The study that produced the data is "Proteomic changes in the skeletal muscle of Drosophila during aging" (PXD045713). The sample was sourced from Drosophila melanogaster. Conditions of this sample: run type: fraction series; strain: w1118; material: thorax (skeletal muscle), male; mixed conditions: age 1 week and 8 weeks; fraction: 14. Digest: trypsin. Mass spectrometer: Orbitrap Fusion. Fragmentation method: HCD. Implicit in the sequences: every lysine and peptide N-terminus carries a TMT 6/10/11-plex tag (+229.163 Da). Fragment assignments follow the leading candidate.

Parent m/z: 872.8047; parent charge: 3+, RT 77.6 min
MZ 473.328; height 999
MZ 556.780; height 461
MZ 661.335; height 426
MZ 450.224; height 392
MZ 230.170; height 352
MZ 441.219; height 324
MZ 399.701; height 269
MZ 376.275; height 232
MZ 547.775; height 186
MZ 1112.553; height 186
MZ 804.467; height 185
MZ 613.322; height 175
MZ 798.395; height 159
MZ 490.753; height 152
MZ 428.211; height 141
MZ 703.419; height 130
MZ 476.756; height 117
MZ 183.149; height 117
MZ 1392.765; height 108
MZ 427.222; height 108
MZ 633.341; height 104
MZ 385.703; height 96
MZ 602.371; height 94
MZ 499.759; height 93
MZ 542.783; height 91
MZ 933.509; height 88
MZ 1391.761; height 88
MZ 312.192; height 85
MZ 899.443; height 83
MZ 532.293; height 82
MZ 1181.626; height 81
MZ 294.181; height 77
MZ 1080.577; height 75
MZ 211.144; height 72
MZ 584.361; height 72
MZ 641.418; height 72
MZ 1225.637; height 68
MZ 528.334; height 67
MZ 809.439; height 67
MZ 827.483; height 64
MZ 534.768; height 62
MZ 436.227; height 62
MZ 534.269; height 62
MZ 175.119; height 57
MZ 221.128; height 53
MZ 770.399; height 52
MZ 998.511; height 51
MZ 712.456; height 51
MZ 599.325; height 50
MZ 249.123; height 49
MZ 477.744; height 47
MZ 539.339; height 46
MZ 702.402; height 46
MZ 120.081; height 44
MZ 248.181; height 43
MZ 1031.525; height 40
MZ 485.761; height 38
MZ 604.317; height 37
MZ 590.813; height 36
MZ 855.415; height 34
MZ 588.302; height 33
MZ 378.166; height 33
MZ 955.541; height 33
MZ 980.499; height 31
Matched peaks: F immonium 120.081, internal IP-CO 183.149, internal IP 211.144, internal TF-CO 221.128, whole tag 230.170, internal TF 249.123, internal PIT-H2O 294.181, internal PIT 312.192, y1 376.275, internal TFE 378.166, b5++ 399.701, b6-H2O++ 441.219, b6++ 450.224, y2 473.328, b7-H2O++ 490.753, b7++ 499.759, b3 532.293, b8-H2O++ 547.775, b8++ 556.780, y3-H2O 584.361, internal PITFE 588.302, y3 602.371, b9-H2O++ 604.317, b9++ 613.322, a4 633.341, b4 661.335, y4 703.419, a5 770.399, b5 798.395, y5 804.467, b6 899.443, y6 933.509, b7-H2O 980.499, b7 998.511, y7 1080.577, b8 1112.553, y8 1181.626, b9 1225.637, y10 1391.761, y10 13C 1392.765
What it could be:
1. STNEHTVNIPITFETTEPK, 0.99
Error: +2.8 ppm; Backbone bonds with an ion: 15 of 18; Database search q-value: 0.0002; Protein: Muscle-specific protein 300 kDa, isoform G (Msp300, M9MRJ4); Protein's organism: Drosophila melanogaster